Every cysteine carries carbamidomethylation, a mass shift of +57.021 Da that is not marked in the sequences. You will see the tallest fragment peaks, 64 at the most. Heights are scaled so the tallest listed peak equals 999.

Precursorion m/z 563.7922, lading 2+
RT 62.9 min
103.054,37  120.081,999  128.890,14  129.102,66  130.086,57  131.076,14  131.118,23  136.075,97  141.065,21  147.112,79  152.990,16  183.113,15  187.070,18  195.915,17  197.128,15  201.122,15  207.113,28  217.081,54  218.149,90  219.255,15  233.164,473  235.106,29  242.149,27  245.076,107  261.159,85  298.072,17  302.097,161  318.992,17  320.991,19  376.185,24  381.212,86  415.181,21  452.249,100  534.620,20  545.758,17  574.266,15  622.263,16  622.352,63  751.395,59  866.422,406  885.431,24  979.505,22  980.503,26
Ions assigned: 120.081 [immonium F] | 129.102 [y1-H2O] | 130.086 [y1-NH3] | 136.075 [immonium Y] | 147.112 [y1] | 187.070 [EG internal] | 201.122 [y2-NH3] | 207.113 [AY-CO internal] | 217.081 [DE-CO internal] | 218.149 [y2] | 233.164 [a2] | 235.106 [AY internal] | 242.149 [GIA internal] | 245.076 [DE internal] | 261.159 [b2] | 302.097 [DEG internal] | 376.185 [b3] | 381.212 [y3] | 415.181 [LDEG internal] | 452.249 [y4] | 622.352 [y6] | 751.395 [y7] | 866.422 [y8] | 979.505 [y9] | 980.503 [y9 iso1]
Suggested sequence: FLDEGIAYAK
Confidence in the match: 0.99
Not ruled out: none close
Molecular formula: C53H79N11O16
Matched intensity: 91%
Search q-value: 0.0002
Organism: Brugia malayi
Order not shown by the fragments: G5-I6

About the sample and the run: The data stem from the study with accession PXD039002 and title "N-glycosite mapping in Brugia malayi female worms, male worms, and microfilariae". The sample originates from Brugia malayi. Worm lysis in SDS/DTT, FASP trypsin digestion, optional Fbs1-GYR N-glycopeptide enrichment, PNGase F deglycosylation in 18O water; nanoLC C18 (Aurora 25 cm) 180 min gradient, Q Exactive, top-10 stepped-energy HCD, technical triplicates. Sample details: material: whole worms; time: adult female; treatment: PNGase F deglycosylation in 18O water; extract: total tryptic peptides (no enrichment). Peptides were generated by digestion with trypsin. Fragmentation by HCD; spectra measured on Q Exactive.